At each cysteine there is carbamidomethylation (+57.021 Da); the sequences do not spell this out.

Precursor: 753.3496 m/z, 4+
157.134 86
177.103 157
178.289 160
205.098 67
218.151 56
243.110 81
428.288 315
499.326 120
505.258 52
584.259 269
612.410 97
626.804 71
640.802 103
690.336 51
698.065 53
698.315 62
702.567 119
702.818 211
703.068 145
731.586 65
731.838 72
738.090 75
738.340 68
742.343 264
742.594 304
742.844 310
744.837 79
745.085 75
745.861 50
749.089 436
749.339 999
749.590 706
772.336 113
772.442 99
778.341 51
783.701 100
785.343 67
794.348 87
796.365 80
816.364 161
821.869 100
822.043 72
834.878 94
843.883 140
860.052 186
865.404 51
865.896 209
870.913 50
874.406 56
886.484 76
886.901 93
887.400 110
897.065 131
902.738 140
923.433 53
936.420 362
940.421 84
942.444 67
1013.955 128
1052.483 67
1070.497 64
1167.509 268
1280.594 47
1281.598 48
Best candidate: unidentified
Measured neutral mass: 3009.369 Da

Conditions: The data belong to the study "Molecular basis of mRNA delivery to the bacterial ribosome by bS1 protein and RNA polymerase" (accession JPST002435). The sample comes from Escherichia coli. Sample details: fraction: peptide SEC fraction 7. The peptides result from digestion with trypsin. Spectra from Orbitrap Fusion Lumos, fragmentation method HCD.